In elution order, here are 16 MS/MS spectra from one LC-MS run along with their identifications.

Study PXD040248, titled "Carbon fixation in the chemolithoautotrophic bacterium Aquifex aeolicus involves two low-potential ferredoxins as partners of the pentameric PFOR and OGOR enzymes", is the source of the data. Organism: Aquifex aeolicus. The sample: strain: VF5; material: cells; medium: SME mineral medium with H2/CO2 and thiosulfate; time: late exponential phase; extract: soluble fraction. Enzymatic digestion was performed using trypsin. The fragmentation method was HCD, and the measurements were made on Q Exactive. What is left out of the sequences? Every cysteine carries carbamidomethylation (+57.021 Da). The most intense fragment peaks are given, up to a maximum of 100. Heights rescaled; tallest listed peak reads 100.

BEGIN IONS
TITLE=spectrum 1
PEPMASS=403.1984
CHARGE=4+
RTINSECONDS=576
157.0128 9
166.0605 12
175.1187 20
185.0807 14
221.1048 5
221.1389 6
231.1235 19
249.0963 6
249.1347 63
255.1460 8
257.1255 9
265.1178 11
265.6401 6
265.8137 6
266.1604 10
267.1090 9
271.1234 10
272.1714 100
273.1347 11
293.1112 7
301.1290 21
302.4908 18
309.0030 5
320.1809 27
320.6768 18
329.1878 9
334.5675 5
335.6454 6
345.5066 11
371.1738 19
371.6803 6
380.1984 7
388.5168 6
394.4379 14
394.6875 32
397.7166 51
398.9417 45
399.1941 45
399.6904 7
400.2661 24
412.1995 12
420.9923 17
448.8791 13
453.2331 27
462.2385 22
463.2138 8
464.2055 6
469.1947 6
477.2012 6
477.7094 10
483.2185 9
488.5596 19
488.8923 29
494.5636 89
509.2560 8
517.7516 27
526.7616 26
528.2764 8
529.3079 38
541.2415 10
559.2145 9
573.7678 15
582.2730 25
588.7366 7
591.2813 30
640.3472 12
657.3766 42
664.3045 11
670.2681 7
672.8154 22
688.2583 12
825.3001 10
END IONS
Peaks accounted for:
* 175.1187 = y1
* 272.1714 = y2
* 400.2661 = y3
* 529.3079 = y4
* 657.3766 = y5
* 329.1878 = y5²⁺
* 397.7166 = y6²⁺
* 462.2385 = y7²⁺
* 526.7616 = y8²⁺
* 591.2813 = y9²⁺
* 672.8154 = y10²⁺
* 448.8791 = y10³⁺
* 494.5636 = y11³⁺
* 371.1738 = y11⁴⁺
* 266.1604 = b2
* 541.2415 = b8²⁺
* 255.1460 = y2-NH3
* 640.3472 = y5-NH3
* 320.1809 = y5-H2O²⁺
* 320.6768 = y5-NH3²⁺
* 453.2331 = y7-H2O²⁺
* 517.7516 = y8-H2O²⁺
* 582.2730 = y9-H2O²⁺
* 664.3045 = y10-NH3²⁺
* 249.1347 = b2-NH3
* 412.1995 = b3-NH3
* 271.1234 = b4-NH3²⁺
* 335.6454 = b5-NH3²⁺
* 398.9417 = precursor-NH3⁴⁺
* 249.0963 = internal EH-H2O
* 265.1178 = internal YE-CO
* 267.1090 = internal EH
* 273.1347 = internal HY-CO
* 293.1112 = internal YE
* 301.1290 = internal HY
* 559.2145 = internal HYEE
* 399.1941 = precursor-NH3⁴⁺ M+1
Best candidate: KHYEEEHQEKPR
Conf.: confident
Molecular formula: C69H104N22O23; Calculated monoisotopic mass: 1608.7645 Da; Share of listed intensity explained: 72%; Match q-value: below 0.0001

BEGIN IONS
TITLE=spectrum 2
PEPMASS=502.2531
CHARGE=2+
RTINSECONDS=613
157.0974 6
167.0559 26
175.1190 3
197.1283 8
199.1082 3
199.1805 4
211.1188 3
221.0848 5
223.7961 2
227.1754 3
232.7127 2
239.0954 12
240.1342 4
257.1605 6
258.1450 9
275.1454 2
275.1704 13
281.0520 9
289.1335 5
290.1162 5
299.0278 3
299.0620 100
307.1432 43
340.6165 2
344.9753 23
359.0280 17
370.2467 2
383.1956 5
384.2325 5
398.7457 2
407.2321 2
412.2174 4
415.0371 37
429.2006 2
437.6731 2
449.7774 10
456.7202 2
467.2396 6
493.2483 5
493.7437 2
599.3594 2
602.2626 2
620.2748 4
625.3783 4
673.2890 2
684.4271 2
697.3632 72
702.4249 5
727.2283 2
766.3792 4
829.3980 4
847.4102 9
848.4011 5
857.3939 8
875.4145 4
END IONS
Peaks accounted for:
* 307.1432 = y2
* 620.2748 = y5
* 847.4102 = y7
* 157.0974 = b2
* 384.2325 = b4
* 697.3632 = b7
* 857.3939 = b8
* 429.2006 = b8²⁺
* 289.1335 = y2-H2O
* 290.1162 = y2-NH3
* 602.2626 = y5-H2O
* 829.3980 = y7-H2O
* 493.2483 = precursor-H2O²⁺
* 493.7437 = precursor-NH3²⁺
Best candidate: GVARPTDCK
Conf.: fairly confident
Molecular formula: C40H70N14O14S; Calculated monoisotopic mass: 1002.4917 Da; Share of listed intensity explained: 32%; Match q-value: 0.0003

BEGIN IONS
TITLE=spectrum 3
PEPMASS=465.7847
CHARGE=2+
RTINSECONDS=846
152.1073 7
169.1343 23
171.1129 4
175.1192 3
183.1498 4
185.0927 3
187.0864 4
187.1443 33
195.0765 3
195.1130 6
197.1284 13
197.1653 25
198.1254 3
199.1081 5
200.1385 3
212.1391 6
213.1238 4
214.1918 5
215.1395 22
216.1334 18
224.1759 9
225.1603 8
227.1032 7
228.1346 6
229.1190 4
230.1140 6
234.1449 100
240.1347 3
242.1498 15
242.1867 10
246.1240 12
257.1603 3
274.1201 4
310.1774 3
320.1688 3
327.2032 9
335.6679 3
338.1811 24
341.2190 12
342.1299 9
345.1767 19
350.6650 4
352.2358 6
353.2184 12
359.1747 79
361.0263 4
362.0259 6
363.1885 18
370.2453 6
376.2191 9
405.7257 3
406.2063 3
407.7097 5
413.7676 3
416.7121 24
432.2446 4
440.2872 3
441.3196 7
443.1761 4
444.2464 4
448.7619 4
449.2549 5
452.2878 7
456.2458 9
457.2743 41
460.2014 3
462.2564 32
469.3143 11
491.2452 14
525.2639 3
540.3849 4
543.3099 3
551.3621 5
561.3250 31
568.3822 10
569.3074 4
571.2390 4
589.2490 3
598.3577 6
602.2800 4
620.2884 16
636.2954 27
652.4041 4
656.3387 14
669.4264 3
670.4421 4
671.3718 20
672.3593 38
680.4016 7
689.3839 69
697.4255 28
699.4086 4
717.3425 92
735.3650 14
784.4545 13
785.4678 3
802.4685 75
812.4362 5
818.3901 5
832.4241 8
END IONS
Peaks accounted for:
* 234.1449 = y2
* 363.1885 = y3
* 462.2564 = y4
* 561.3250 = y5
* 689.3839 = y6
* 802.4685 = y7
* 242.1867 = b2
* 370.2453 = b3
* 469.3143 = b4
* 568.3822 = b5
* 697.4255 = b6
* 784.4545 = b7
* 216.1334 = y2-H2O
* 345.1767 = y3-H2O
* 444.2464 = y4-H2O
* 543.3099 = y5-H2O
* 671.3718 = y6-H2O
* 672.3593 = y6-NH3
* 224.1759 = b2-H2O
* 225.1603 = b2-NH3
* 352.2358 = b3-H2O
* 353.2184 = b3-NH3
* 452.2878 = b4-NH3
* 680.4016 = b6-NH3
* 214.1918 = a2
* 441.3196 = a4
* 540.3849 = a5
* 669.4264 = a6
* 457.2743 = precursor-NH3²⁺
* 200.1385 = internal QV-CO
* 228.1346 = internal QV
* 229.1190 = internal VE
* 242.1498 = internal LQ
* 327.2032 = internal QVV
* 341.2190 = internal LQV
* 440.2872 = internal LQVV
* 456.2458 = internal QVVE
Best candidate: KLQVVESK
Conf.: confident
Molecular formula: C41H75N11O13; Calculated monoisotopic mass: 929.5546 Da; Share of listed intensity explained: 51%; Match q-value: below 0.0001

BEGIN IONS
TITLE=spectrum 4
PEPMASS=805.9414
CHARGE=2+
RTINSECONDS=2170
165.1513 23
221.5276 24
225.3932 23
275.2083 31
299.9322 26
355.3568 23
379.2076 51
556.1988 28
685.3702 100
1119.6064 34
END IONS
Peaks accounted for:
* 275.2083 = y2
* 1119.6064 = y9
* 685.3702 = y11²⁺
* 379.2076 = b3
Best candidate: IQHIDELTKEEKK
Conf.: fairly confident
Molecular formula: C70H119N19O24; Calculated monoisotopic mass: 1609.8675 Da; Share of listed intensity explained: 59%; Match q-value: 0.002

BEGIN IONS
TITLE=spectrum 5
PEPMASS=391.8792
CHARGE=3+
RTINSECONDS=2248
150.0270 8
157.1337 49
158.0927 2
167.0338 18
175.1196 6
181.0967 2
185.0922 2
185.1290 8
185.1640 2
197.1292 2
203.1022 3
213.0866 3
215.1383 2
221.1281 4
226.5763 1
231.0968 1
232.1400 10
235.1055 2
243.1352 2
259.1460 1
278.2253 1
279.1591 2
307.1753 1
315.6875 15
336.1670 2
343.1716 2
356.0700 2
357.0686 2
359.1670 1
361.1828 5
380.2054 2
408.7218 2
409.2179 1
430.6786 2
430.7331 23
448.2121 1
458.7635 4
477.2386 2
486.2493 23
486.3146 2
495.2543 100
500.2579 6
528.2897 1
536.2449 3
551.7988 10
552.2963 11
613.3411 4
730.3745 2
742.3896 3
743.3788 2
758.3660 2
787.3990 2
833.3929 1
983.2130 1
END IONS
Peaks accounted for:
* 175.1196 = y1
* 232.1400 = y2
* 361.1828 = y3
* 181.0967 = y3²⁺
* 259.1460 = y4²⁺
* 315.6875 = y5²⁺
* 380.2054 = y6²⁺
* 430.7331 = y7²⁺
* 495.2543 = y8²⁺
* 551.7988 = y9²⁺
* 185.1290 = b2
* 500.2579 = b9²⁺
* 158.0927 = y1-NH3
* 343.1716 = y3-H2O
* 613.3411 = y5-NH3
* 307.1753 = y5-NH3²⁺
* 742.3896 = y6-NH3
* 486.2493 = y8-H2O²⁺
* 157.1337 = a2
* 203.1022 = internal ET-CO
* 213.0866 = internal ET-H2O
* 215.1383 = internal IE-CO
* 231.0968 = internal ET
* 243.1352 = internal IE
* 552.2963 = y9²⁺ M+1
Best candidate: AIETEIREGR
Conf.: confident
Molecular formula: C48H84N16O18; Calculated monoisotopic mass: 1172.6149 Da; Share of listed intensity explained: 79%; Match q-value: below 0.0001

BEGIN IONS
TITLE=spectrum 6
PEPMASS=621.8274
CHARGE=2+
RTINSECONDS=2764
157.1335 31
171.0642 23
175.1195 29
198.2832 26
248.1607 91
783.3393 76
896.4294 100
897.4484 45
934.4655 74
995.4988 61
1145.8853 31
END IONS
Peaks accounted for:
* 248.1607 = y2
* 783.3393 = b6
* 896.4294 = b7
* 995.4988 = b8
Best candidate: REYYGNIVTK
Conf.: fairly confident
Molecular formula: C56H87N15O17; Calculated monoisotopic mass: 1241.6404 Da; Share of listed intensity explained: 56%; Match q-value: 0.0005

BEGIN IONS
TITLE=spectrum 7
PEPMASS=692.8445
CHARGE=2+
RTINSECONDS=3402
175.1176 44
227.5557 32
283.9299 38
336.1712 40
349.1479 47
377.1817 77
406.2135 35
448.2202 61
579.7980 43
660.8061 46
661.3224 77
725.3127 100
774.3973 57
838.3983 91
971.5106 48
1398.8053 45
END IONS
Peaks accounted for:
* 725.3127 = y7
* 838.3983 = y8
* 377.1817 = b3
* 448.2202 = b4
* 774.3973 = y8-CH4SO
* 349.1479 = internal YNA
Best candidate: VYNAVLGEGM(+15.99)TSK
Conf.: fairly confident
Molecular formula: C59H97N15O21S; Calculated monoisotopic mass: 1383.6704 Da; Share of listed intensity explained: 49%; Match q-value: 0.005

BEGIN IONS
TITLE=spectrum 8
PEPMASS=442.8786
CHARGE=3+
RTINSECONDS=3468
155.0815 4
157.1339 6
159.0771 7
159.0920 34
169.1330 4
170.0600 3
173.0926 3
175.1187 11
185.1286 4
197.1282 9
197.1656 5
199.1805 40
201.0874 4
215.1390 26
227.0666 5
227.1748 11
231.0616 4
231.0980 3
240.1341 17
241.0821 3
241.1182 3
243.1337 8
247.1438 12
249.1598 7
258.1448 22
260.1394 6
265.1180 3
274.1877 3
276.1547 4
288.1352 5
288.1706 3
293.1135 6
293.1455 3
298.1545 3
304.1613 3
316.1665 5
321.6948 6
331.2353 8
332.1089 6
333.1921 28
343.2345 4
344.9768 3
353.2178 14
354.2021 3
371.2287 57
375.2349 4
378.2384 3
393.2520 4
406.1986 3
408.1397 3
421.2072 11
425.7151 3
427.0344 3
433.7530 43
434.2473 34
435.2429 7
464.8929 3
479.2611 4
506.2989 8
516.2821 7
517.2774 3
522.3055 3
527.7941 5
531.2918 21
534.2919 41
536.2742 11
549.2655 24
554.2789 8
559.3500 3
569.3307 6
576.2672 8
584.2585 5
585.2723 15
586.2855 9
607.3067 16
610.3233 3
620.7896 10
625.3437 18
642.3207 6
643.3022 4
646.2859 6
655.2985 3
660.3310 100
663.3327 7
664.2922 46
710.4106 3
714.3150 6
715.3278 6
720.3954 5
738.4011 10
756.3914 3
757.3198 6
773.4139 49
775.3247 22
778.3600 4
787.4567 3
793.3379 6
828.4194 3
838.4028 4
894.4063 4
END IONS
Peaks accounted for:
* 333.1921 = y2
* 549.2655 = y4
* 664.2922 = y5
* 793.3379 = y6
* 258.1448 = b2
* 371.2287 = b3
* 534.2919 = b4
* 663.3327 = b5
* 778.3600 = b6
* 316.1665 = y2-NH3
* 646.2859 = y5-H2O
* 775.3247 = y6-H2O
* 240.1341 = b2-H2O
* 241.1182 = b2-NH3
* 353.2178 = b3-H2O
* 354.2021 = b3-NH3
* 516.2821 = b4-H2O
* 343.2345 = a3
* 506.2989 = a4
* 332.1089 = internal DDT
* 406.1986 = internal EIY
* 408.1397 = internal YED
* 159.0920 = immonium W
Best candidate: KEIYEDDTWK
Conf.: confident
Molecular formula: C60H87N13O21; Calculated monoisotopic mass: 1325.6139 Da; Share of listed intensity explained: 34%; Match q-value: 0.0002

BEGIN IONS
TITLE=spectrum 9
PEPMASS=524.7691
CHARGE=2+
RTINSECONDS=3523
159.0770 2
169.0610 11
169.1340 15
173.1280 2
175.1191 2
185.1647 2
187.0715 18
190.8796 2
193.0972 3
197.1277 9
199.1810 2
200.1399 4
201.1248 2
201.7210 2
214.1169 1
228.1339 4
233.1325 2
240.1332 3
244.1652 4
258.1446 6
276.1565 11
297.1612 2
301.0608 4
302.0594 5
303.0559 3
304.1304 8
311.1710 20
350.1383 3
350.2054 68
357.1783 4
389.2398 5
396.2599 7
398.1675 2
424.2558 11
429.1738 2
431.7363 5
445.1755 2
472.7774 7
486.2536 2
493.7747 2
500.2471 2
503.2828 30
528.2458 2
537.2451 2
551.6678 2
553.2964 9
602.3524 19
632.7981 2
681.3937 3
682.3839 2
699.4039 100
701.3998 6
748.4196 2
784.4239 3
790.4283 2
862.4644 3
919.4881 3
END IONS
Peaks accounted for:
* 276.1565 = y2
* 389.2398 = y3
* 503.2828 = y4
* 602.3524 = y5
* 699.4039 = y6
* 350.2054 = y6²⁺
* 862.4644 = y7
* 431.7363 = y7²⁺
* 919.4881 = y8
* 187.0715 = b2
* 350.1383 = b3
* 258.1446 = y2-H2O
* 486.2536 = y4-NH3
* 681.3937 = y6-H2O
* 682.3839 = y6-NH3
* 169.0610 = b2-H2O
* 429.1738 = b4-H2O
* 528.2458 = b5-H2O
* 159.0770 = a2
* 169.1340 = internal PV-CO
* 197.1277 = internal PV
* 200.1399 = internal NI-CO
* 214.1169 = internal VN
* 228.1339 = internal NI
* 311.1710 = internal PVN
* 357.1783 = internal NIE
* 424.2558 = internal PVNI
* 553.2964 = internal PVNIE
Best candidate: EGYPVNIEK
Conf.: confident
Molecular formula: C47H73N11O16; Calculated monoisotopic mass: 1047.5237 Da; Share of listed intensity explained: 81%; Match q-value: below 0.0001

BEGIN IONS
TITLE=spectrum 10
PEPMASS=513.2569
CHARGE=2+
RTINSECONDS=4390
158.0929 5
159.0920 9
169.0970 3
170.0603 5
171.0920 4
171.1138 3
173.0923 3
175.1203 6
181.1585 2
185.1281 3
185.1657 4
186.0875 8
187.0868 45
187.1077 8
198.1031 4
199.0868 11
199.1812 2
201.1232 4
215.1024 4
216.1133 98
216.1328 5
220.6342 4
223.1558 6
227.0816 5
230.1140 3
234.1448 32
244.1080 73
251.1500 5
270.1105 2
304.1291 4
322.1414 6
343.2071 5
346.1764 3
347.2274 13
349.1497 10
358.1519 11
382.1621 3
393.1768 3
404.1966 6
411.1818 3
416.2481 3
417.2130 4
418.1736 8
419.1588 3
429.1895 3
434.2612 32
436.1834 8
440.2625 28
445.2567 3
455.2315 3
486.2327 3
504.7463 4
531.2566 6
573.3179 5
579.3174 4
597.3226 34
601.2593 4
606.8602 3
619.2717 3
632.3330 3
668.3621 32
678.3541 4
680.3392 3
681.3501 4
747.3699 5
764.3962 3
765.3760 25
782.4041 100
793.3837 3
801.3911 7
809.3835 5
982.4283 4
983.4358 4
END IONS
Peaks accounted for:
* 234.1448 = y2
* 347.2274 = y3
* 434.2612 = y4
* 597.3226 = y5
* 668.3621 = y6
* 782.4041 = y7
* 244.1080 = b2
* 358.1519 = b3
* 429.1895 = b4
* 216.1328 = y2-H2O
* 416.2481 = y4-H2O
* 579.3174 = y5-H2O
* 764.3962 = y7-H2O
* 765.3760 = y7-NH3
* 411.1818 = b4-H2O
* 216.1133 = a2
* 504.7463 = precursor-NH3²⁺
* 158.0929 = internal NA-CO
* 186.0875 = internal NA
* 201.1232 = internal SL
* 304.1291 = internal AYS-H2O
* 322.1414 = internal AYS
* 349.1497 = internal NAY
* 436.1834 = internal NAYS
* 159.0920 = immonium W
Best candidate: GWNAYSLSK
Conf.: confident
Molecular formula: C47H68N12O14; Calculated monoisotopic mass: 1024.4978 Da; Share of listed intensity explained: 66%; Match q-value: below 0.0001

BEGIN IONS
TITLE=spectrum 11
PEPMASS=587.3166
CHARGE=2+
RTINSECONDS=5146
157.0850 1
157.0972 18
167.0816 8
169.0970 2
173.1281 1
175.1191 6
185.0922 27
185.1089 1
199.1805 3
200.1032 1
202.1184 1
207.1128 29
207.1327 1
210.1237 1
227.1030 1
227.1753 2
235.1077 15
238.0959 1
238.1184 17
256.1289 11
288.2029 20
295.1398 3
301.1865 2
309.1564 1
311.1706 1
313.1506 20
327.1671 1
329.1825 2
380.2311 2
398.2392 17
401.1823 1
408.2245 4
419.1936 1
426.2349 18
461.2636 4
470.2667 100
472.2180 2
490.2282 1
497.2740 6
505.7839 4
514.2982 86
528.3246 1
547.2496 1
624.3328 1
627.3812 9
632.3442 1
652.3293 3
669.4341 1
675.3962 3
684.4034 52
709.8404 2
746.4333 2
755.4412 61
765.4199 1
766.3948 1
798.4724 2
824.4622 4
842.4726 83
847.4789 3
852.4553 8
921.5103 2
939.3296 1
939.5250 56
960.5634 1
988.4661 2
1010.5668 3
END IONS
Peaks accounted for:
* 175.1191 = y1
* 288.2029 = y2
* 514.2982 = y4
* 627.3812 = y5
* 684.4034 = y6
* 755.4412 = y7
* 842.4726 = y8
* 939.5250 = y9
* 470.2667 = y9²⁺
* 1010.5668 = y10
* 505.7839 = y10²⁺
* 235.1077 = b2
* 419.1936 = b4
* 490.2282 = b5
* 547.2496 = b6
* 497.2740 = y4-NH3
* 824.4622 = y8-H2O
* 921.5103 = y9-H2O
* 461.2636 = y9-H2O²⁺
* 401.1823 = b4-H2O
* 472.2180 = b5-H2O
* 207.1128 = a2
* 157.0972 = internal PS-CO
* 167.0816 = internal PS-H2O
* 169.0970 = internal AP
* 185.0922 = internal PS
* 227.1030 = internal PE
* 238.1184 = internal APS-H2O
* 256.1289 = internal APS
* 313.1506 = internal PSAG
* 327.1671 = internal APSA
* 329.1825 = internal SAGI
* 426.2349 = internal PSAGI
Best candidate: YAPSAGIPELR
Conf.: confident
Molecular formula: C53H84N14O16; Calculated monoisotopic mass: 1172.6190 Da; Share of listed intensity explained: 90%; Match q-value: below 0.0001

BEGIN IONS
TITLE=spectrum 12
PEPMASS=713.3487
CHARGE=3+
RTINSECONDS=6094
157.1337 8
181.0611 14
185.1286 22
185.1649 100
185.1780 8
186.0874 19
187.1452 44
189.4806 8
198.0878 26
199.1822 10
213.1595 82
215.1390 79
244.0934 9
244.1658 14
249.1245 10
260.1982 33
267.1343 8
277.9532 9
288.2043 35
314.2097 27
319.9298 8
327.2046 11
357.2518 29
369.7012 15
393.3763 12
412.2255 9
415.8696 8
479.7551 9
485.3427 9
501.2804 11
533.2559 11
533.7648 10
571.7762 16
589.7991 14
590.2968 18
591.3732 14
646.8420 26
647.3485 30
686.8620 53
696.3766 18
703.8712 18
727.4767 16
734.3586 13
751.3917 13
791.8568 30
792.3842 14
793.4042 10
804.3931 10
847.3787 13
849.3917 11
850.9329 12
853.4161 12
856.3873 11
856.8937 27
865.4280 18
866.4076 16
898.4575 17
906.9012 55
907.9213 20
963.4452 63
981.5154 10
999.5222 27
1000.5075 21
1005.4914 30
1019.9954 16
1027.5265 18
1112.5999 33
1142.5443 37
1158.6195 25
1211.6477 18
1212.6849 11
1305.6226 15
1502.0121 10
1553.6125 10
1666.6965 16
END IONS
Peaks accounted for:
* 260.1982 = y2
* 734.3586 = y6
* 849.3917 = y7
* 1005.4914 = y9
* 1142.5443 = y10
* 571.7762 = y10²⁺
* 1305.6226 = y11
* 791.8568 = y13²⁺
* 856.3873 = y14²⁺
* 906.9012 = y15²⁺
* 963.4452 = y16²⁺
* 1019.9954 = y17²⁺
* 213.1595 = b2
* 847.3787 = y14-H2O²⁺
* 185.1649 = a2
Best candidate: VLITENYYHGVDTEEDLK
Conf.: confident
Molecular formula: C95H144N22O34; Calculated monoisotopic mass: 2137.0215 Da; Share of listed intensity explained: 33%; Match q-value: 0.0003

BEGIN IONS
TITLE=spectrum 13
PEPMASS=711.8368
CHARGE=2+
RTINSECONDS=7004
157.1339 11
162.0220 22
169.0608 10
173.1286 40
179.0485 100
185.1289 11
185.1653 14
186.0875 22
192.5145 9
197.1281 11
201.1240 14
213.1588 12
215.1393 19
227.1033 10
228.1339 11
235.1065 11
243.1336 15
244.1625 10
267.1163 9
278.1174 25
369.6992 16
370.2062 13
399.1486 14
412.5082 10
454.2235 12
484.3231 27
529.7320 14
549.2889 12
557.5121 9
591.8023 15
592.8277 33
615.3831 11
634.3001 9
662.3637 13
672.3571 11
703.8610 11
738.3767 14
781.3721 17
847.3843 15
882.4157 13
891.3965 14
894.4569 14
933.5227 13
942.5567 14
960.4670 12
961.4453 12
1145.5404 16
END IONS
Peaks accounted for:
* 179.0485 = y1
* 278.1174 = y2
* 185.1289 = b2
* 847.3843 = b8
* 960.4670 = b9
* 1145.5404 = b11
* 157.1339 = a2
* 244.1625 = a3
Best candidate: ALSEM(+15.99)GIELNAVC
Conf.: fairly confident
Molecular formula: C58H99N15O22S2; Calculated monoisotopic mass: 1421.6531 Da; Share of listed intensity explained: 26%; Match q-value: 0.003

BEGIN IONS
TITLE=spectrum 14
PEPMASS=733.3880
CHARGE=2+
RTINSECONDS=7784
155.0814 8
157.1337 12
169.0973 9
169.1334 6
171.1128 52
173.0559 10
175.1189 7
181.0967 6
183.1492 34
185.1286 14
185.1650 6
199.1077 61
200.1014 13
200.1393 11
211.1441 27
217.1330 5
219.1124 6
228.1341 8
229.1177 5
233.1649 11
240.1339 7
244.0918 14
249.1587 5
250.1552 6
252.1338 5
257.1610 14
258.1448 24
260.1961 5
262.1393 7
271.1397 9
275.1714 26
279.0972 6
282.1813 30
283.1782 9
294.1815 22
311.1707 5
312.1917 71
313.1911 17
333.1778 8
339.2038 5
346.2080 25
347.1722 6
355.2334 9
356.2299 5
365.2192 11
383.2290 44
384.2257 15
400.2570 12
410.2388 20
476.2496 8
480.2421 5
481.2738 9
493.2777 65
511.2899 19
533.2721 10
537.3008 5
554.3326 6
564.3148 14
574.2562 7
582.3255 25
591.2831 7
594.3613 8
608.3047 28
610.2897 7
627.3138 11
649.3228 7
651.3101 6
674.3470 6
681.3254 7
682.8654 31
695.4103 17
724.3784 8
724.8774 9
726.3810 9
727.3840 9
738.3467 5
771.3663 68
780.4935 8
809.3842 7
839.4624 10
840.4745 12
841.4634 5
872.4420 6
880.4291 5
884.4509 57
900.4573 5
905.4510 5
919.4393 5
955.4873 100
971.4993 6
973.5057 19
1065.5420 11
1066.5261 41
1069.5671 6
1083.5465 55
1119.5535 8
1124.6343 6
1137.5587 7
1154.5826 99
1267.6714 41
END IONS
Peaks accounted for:
* 275.1714 = y2
* 346.2080 = y3
* 493.2777 = y4
* 608.3047 = y5
* 771.3663 = y6
* 884.4509 = y7
* 955.4873 = y8
* 1083.5465 = y9
* 1154.5826 = y10
* 1267.6714 = y11
* 682.8654 = y12²⁺
* 199.1077 = b2
* 312.1917 = b3
* 383.2290 = b4
* 511.2899 = b5
* 582.3255 = b6
* 695.4103 = b7
* 973.5057 = b9
* 257.1610 = y2-H2O
* 258.1448 = y2-NH3
* 476.2496 = y4-NH3
* 591.2831 = y5-NH3
* 1065.5420 = y9-H2O
* 1066.5261 = y9-NH3
* 533.2721 = y9-H2O²⁺
* 1137.5587 = y10-NH3
* 674.3470 = y12-NH3²⁺
* 181.0967 = b2-H2O
* 294.1815 = b3-H2O
* 365.2192 = b4-H2O
* 564.3148 = b6-H2O
* 171.1128 = a2
* 355.2334 = a4
* 554.3326 = a6
* 724.3784 = precursor-H2O²⁺
* 724.8774 = precursor-NH3²⁺
* 157.1337 = internal LA-CO
* 183.1492 = internal PL-CO
* 185.1286 = internal LA
* 200.1014 = internal AQ
* 211.1441 = internal PL
* 219.1124 = internal FA
* 271.1397 = internal AQA
* 279.0972 = internal YD
* 282.1813 = internal PLA
* 347.1722 = internal FAQ
* 384.2257 = internal LAQA
* 410.2388 = internal PLAQ
* 481.2738 = internal PLAQA
* 594.3613 = internal PLAQAI
Best candidate: TPLAQAIYDFAQK
Conf.: confident
Molecular formula: C68H104N16O20; Calculated monoisotopic mass: 1464.7613 Da; Share of listed intensity explained: 78%; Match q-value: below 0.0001

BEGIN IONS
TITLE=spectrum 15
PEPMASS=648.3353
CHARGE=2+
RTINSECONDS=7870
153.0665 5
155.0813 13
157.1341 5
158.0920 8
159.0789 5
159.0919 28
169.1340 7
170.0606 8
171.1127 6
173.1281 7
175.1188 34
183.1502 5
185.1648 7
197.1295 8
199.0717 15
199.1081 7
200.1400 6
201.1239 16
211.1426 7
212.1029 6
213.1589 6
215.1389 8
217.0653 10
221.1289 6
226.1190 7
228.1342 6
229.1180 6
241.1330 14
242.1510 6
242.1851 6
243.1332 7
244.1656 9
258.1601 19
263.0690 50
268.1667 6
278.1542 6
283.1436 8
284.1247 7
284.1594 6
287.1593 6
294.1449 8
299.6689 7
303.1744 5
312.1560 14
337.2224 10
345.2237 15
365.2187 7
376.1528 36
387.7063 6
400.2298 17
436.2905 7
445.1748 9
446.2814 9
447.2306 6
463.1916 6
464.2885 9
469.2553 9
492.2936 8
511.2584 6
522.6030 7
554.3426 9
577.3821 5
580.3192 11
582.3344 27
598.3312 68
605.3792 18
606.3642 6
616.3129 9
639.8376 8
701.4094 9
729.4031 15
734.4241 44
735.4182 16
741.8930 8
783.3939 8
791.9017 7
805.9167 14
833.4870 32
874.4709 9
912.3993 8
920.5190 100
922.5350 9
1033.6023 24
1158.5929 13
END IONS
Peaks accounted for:
* 175.1188 = y1
* 345.2237 = y3
* 492.2936 = y4
* 605.3792 = y5
* 734.4241 = y6
* 833.4870 = y7
* 920.5190 = y8
* 1033.6023 = y9
* 263.0690 = b2
* 376.1528 = b3
* 158.0920 = y1-NH3
* 199.0717 = b2-CH4SO
* 312.1560 = b3-CH4SO
* 445.1748 = b4-H2O
Best candidate: M(+15.99)DLSVELFGIR
Conf.: confident
Molecular formula: C57H94N14O18S; Calculated monoisotopic mass: 1294.6591 Da; Share of listed intensity explained: 38%; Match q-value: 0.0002

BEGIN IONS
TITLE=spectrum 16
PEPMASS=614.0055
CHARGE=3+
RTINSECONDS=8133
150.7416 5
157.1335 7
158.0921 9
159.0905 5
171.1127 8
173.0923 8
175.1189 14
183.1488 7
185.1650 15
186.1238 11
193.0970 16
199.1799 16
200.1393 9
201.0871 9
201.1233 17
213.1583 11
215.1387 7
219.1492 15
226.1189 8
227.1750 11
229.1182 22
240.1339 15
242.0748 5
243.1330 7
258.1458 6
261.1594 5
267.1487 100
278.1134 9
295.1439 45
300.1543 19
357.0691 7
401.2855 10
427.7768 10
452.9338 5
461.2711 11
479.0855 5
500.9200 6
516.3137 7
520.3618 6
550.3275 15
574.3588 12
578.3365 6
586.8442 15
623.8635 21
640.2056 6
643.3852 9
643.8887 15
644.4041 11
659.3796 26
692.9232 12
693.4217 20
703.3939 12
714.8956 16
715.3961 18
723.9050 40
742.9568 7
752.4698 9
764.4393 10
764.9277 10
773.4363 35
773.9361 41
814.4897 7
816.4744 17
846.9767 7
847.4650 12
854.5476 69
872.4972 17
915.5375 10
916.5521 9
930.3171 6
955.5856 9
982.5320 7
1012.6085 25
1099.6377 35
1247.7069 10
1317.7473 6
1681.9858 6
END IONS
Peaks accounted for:
* 175.1189 = y1
* 401.2855 = y3
* 516.3137 = y4
* 644.4041 = y5
* 854.5476 = y7
* 427.7768 = y7²⁺
* 955.5856 = y8
* 1012.6085 = y9
* 1099.6377 = y10
* 550.3275 = y10²⁺
* 623.8635 = y11²⁺
* 1317.7473 = y12
* 659.3796 = y12²⁺
* 723.9050 = y13²⁺
* 773.4363 = y14²⁺
* 846.9767 = y15²⁺
* 295.1439 = b2
* 158.0921 = y1-NH3
* 714.8956 = y13-H2O²⁺
* 715.3961 = y13-NH3²⁺
* 764.4393 = y14-H2O²⁺
* 764.9277 = y14-NH3²⁺
* 267.1487 = a2
* 173.0923 = internal EA-CO
* 199.1799 = internal LI-CO
* 201.0871 = internal EA
* 201.1233 = internal VE-CO
* 227.1750 = internal LI
* 229.1182 = internal VE
* 300.1543 = internal VEA
* 773.9361 = y14²⁺ M+1
Best candidate: FFVEAFSGTPLKDLIR
Conf.: confident
Molecular formula: C88H134N20O23; Calculated monoisotopic mass: 1838.9931 Da; Share of listed intensity explained: 61%; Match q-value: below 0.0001